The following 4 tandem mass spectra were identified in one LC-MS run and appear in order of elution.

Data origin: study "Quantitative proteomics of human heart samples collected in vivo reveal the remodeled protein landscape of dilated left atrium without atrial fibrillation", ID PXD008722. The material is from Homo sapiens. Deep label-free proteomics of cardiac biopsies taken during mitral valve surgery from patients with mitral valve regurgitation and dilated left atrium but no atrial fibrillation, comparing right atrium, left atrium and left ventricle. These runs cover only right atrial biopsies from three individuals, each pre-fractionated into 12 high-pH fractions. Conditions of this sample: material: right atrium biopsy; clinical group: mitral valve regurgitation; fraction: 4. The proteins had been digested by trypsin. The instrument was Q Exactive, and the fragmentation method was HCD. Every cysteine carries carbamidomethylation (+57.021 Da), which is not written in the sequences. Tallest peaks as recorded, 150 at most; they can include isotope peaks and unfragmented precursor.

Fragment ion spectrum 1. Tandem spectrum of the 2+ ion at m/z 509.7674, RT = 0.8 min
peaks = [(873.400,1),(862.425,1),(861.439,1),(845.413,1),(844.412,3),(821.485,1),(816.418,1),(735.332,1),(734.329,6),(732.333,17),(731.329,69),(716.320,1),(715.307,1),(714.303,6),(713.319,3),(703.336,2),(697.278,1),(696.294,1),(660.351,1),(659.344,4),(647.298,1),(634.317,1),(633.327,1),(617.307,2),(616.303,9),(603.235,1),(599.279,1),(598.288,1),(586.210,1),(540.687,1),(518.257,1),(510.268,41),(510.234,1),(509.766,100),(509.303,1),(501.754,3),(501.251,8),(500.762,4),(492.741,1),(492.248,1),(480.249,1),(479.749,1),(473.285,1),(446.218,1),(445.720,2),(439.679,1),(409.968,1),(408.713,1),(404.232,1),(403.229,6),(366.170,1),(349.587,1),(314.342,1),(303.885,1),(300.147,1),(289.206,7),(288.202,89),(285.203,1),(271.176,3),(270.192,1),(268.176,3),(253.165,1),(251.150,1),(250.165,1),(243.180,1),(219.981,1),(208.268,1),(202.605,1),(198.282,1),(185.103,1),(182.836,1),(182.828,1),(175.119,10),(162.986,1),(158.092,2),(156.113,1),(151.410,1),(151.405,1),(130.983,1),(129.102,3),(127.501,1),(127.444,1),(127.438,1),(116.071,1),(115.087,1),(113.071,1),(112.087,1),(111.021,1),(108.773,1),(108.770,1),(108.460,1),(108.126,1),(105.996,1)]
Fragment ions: 112.09 -> immonium R-17, 158.09 -> y1-17, 175.12 -> y1, 268.18 -> b2-17, 270.19 -> y2-18, 271.18 -> y2-17, 285.20 -> b2, 288.20 -> y2, 289.21 -> y2 iso1, 366.17 -> b6^2, 403.23 -> y3, 404.23 -> y3 iso1, 445.72 -> y7^2, 446.22 -> y7^2 iso1, 500.76 -> parent-18^2, 501.25 -> parent-17^2, 501.75 -> parent-17^2 iso1, 509.77 -> parent^2, 510.27 -> parent^2 iso1, 518.26 -> y4, 598.29 -> b5-18, 599.28 -> b5-17, 616.30 -> b5, 617.31 -> b5 iso1, 647.30 -> y5, 703.34 -> a6, 713.32 -> b6-18, 714.30 -> b6-17, 715.31 -> b6-17 iso1, 716.32 -> y6-18, 731.33 -> b6, 732.33 -> b6 iso1, 734.33 -> y6, 735.33 -> y6 iso1, 816.42 -> a7, 844.41 -> b7, 845.41 -> b7 iso1, 873.40 -> y7-17
Best candidate: KRSEDDLR [0.99]

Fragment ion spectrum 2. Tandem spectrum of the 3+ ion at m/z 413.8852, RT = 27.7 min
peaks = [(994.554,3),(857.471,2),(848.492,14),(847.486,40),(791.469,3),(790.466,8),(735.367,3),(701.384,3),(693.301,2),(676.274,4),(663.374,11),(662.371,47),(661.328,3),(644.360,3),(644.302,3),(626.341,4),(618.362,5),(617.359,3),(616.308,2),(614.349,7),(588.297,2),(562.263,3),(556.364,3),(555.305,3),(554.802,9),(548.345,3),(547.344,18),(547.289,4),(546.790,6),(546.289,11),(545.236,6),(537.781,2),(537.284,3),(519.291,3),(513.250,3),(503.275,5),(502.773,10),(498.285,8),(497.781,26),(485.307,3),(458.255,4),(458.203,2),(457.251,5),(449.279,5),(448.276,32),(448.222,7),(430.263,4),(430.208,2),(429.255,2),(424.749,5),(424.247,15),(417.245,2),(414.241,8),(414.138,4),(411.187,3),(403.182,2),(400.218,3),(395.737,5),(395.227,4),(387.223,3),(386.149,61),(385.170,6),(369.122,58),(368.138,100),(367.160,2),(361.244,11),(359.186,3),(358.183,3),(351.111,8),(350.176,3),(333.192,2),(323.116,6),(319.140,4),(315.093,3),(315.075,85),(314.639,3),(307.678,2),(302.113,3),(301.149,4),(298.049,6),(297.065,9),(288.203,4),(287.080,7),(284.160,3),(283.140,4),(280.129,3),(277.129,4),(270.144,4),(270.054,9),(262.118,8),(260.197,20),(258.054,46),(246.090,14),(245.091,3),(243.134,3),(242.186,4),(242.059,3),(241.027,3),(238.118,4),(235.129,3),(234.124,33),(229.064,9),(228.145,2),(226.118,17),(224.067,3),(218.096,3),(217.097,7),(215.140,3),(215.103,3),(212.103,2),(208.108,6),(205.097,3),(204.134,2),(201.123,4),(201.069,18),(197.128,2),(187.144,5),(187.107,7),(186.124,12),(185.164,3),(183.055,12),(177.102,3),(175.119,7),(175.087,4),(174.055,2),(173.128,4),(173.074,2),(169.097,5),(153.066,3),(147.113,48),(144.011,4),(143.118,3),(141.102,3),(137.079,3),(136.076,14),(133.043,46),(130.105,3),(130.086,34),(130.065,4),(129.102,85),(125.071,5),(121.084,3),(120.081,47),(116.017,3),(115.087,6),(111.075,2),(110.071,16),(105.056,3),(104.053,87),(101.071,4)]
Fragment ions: 104.05 -> immonium M, 105.06 -> immonium M iso1, 120.08 -> immonium F, 121.08 -> immonium F iso1, 129.10 -> y1-18, 130.09 -> y1-17, 130.11 -> y1-18 iso1, 147.11 -> y1, 218.10 -> a2, 229.06 -> b2-17, 242.19 -> y2-18, 246.09 -> b2, 260.20 -> y2, 301.15 -> int GKD, 319.14 -> int NFG, 333.19 -> int FGK, 361.24 -> y3, 387.22 -> y7-17^2, 395.74 -> y7^2, 400.22 -> int GKDV, 403.18 -> int DVST, 424.25 -> y8^2, 424.75 -> y8^2 iso1, 430.26 -> y4-18, 448.28 -> y4, 449.28 -> y4 iso1, 497.78 -> y9^2, 498.29 -> y9^2 iso1, 546.29 -> y10-17^2, 546.79 -> y10-17^2 iso1, 547.29 -> y10-17^2 iso2, 547.34 -> y5, 548.35 -> y5 iso1, 554.80 -> y10^2, 555.31 -> y10^2 iso1, 644.36 -> y6-18, 662.37 -> y6, 663.37 -> y6 iso1, 676.27 -> b6-17, 693.30 -> b6, 790.47 -> y7, 791.47 -> y7 iso1, 847.49 -> y8, 848.49 -> y8 iso1, 994.55 -> y9
Best candidate: MNFGKDVSTLK [0.99]

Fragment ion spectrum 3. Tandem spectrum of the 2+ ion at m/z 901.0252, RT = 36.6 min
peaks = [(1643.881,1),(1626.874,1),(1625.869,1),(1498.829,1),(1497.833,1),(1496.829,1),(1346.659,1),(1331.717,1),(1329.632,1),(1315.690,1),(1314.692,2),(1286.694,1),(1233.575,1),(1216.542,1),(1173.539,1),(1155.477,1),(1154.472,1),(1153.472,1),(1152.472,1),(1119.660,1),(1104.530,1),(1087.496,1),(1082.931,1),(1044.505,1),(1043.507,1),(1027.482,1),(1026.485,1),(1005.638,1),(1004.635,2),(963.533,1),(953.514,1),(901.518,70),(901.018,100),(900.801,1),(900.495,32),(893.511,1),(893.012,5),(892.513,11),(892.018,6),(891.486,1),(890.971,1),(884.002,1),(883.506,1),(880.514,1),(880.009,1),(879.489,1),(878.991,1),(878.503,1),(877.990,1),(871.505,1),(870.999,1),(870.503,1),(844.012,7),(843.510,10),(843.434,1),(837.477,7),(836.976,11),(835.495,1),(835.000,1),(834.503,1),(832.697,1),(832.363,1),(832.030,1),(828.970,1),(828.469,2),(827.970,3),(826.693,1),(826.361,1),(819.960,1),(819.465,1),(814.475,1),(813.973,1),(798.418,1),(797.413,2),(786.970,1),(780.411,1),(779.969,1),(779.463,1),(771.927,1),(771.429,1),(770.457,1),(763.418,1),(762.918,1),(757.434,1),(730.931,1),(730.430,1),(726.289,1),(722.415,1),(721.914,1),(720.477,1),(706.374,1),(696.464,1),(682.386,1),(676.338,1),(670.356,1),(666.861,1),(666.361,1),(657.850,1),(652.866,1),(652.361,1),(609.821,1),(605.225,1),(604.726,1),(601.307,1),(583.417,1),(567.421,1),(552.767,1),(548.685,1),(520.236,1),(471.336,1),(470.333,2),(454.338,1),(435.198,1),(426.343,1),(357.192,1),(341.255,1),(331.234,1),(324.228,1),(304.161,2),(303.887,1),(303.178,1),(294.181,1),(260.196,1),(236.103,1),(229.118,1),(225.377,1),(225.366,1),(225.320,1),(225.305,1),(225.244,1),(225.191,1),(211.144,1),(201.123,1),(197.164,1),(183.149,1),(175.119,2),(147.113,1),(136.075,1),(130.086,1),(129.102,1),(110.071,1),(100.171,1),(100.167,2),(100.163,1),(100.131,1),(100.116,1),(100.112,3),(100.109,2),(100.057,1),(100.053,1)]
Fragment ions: 110.07 -> immonium H, 129.10 -> y1-18, 130.09 -> y1-17, 147.11 -> y1, 183.15 -> int LP-28, 201.12 -> a2, 211.14 -> int LP, 229.12 -> b2, 260.20 -> y2, 324.23 -> int LLP, 470.33 -> y4, 471.34 -> y4 iso1, 583.42 -> y5, 601.31 -> b10-17^2, 609.82 -> b10^2, 657.85 -> b11-17^2, 666.36 -> b11^2, 666.86 -> b11^2 iso1, 682.39 -> b6, 706.37 -> b12-17^2, 720.48 -> y6, 721.91 -> y12-17^2, 722.42 -> y12-17^2 iso1, 730.43 -> y12^2, 730.93 -> y12^2 iso1, 762.92 -> b13-17^2, 763.42 -> b13-17^2 iso1, 771.43 -> b13^2, 771.93 -> b13^2 iso1, 786.97 -> y13^2, 797.41 -> b7, 798.42 -> b7 iso1, 819.47 -> b14-17^2, 819.96 -> b14-17^2 iso1, 827.97 -> b14^2, 828.47 -> b14^2 iso1, 828.97 -> b14^2 iso2, 834.50 -> y14-18^2, 835.00 -> y14-17^2, 835.50 -> y14-17^2 iso1, 843.51 -> y14^2, 844.01 -> y14^2 iso1, 892.02 -> parent-18^2, 892.51 -> parent-17^2, 893.01 -> parent-17^2 iso1, 893.51 -> parent-17^2 iso2, 901.02 -> parent^2, 901.52 -> parent^2 iso1, 953.51 -> b8, 1004.64 -> y8, 1005.64 -> y8 iso1, 1119.66 -> y9, 1314.69 -> b11-17, 1315.69 -> b11-17 iso1, 1331.72 -> b11
Best candidate: DLLPSRDRQHLPLIK [0.99]
Another precursor seems to contribute: KLVILEGELERSEER/2 at m/z 900.50, with 175.12 -> y1, 304.16 -> y2, 341.26 -> b3, 454.34 -> b4, 520.24 -> y4, 567.42 -> b5, 676.34 -> y5, 696.46 -> b6, 1104.53 -> y9, 1233.58 -> y10, 1346.66 -> y11, 1496.83 -> b13, 1625.87 -> b14

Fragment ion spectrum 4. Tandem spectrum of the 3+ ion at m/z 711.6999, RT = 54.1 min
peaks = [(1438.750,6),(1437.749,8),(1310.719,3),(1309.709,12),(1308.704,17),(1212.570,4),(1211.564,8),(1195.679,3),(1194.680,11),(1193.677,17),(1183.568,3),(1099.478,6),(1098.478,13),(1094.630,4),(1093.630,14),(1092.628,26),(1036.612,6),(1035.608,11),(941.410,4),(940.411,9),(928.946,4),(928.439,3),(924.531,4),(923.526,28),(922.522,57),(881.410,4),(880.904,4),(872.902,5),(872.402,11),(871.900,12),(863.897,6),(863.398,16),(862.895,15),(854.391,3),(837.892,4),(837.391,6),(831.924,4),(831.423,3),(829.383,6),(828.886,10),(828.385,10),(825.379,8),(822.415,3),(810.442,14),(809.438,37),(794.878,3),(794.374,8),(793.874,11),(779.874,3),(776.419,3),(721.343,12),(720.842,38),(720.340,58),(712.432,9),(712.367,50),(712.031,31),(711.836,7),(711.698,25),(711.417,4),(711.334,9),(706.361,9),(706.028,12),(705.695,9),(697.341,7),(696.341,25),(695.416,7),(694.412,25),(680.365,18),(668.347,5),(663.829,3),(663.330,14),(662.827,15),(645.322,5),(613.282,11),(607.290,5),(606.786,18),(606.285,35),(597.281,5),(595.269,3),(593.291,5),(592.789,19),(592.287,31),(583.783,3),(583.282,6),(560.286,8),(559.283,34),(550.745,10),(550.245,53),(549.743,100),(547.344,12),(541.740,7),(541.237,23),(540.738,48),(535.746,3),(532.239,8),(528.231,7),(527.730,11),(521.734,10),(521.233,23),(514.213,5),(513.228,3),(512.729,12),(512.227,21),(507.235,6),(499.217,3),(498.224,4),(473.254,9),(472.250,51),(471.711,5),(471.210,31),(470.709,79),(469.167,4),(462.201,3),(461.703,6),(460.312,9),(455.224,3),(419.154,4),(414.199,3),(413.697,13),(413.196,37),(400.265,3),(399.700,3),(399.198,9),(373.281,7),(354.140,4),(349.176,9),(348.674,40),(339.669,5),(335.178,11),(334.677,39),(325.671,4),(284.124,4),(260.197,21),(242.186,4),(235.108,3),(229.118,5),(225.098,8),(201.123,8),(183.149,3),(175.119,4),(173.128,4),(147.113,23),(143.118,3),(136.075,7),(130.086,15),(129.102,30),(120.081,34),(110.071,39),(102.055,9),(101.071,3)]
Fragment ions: 102.06 -> immonium E, 110.07 -> immonium H, 120.08 -> immonium F, 129.10 -> y1-18, 130.09 -> y1-17, 147.11 -> y1, 173.13 -> int IS-28, 201.12 -> int IS, 225.10 -> int SH, 229.12 -> int LD, 235.11 -> int FS, 242.19 -> y2-18, 260.20 -> y2, 339.67 -> b6-18^2, 348.67 -> b6^2, 349.18 -> b6^2 iso1, 354.14 -> int SHE, 373.28 -> y3, 413.20 -> b7^2, 413.70 -> b7^2 iso1, 414.20 -> b7^2 iso2, 455.22 -> b4-17, 460.31 -> y4, 461.70 -> b8-18^2, 462.20 -> b8-18^2 iso1, 469.17 -> int DSHE, 470.71 -> b8^2, 471.21 -> b8^2 iso1, 471.71 -> b8^2 iso2, 472.25 -> b4, 473.25 -> b4 iso1, 512.23 -> b9-18^2, 512.73 -> b9-18^2 iso1, 513.23 -> b9-18^2 iso2, 521.23 -> b9^2, 521.73 -> b9^2 iso1, 540.74 -> b10-18^2, 541.24 -> b10-18^2 iso1, 541.74 -> b10-18^2 iso2, 547.34 -> y5, 549.74 -> b10^2, 550.25 -> b10^2 iso1, 550.75 -> b10^2 iso2, 559.28 -> b5, 560.29 -> b5 iso1, 597.28 -> b11-18^2, 606.29 -> b11^2, 606.79 -> b11^2 iso1, 607.29 -> b11^2 iso2, 662.83 -> b12^2, 663.33 -> b12^2 iso1, 663.83 -> b12^2 iso2, 668.35 -> a6, 694.41 -> y6, 695.42 -> y6 iso1, 696.34 -> b6, 697.34 -> b6 iso1, 705.70 -> parent-18^3, 706.03 -> parent-18^3 iso1, 706.36 -> parent-18^3 iso2, 711.70 -> parent^3, 712.03 -> parent^3 iso1, 712.37 -> parent^3 iso2, 720.34 -> b13^2, 720.84 -> b13^2 iso1, 721.34 -> b13^2 iso2, 793.87 -> b14^2, 794.37 -> b14^2 iso1, 794.88 -> b14^2 iso2, 809.44 -> y7, 810.44 -> y7 iso1, 822.42 -> y15-18^2, 825.38 -> b7, 828.39 -> b15-18^2, 828.89 -> b15-18^2 iso1, 829.38 -> b15-18^2 iso2, 831.42 -> y15^2, 831.92 -> y15^2 iso1, 837.39 -> b15^2, 837.89 -> b15^2 iso1, 871.90 -> b16-18^2, 872.40 -> b16-18^2 iso1, 872.90 -> b16-18^2 iso2, 880.90 -> b16^2, 881.41 -> b16^2 iso1, 922.52 -> y8, 923.53 -> y8 iso1, 924.53 -> y8 iso2, 928.44 -> b17-18^2, 928.95 -> b17-18^2 iso1, 940.41 -> b8, 941.41 -> b8 iso1, 1035.61 -> y9, 1036.61 -> y9 iso1, 1092.63 -> y10, 1093.63 -> y10 iso1, 1094.63 -> y10 iso2, 1098.48 -> b10, 1099.48 -> b10 iso1, 1183.57 -> a11, 1193.68 -> y11, 1194.68 -> y11 iso1, 1195.68 -> y11 iso2, 1211.56 -> b11, 1212.57 -> b11 iso1, 1308.70 -> y12, 1309.71 -> y12 iso1, 1310.72 -> y12 iso2, 1437.75 -> y13, 1438.75 -> y13 iso1
Best candidate: RISDSHEDTGILDFSSLLK [0.99]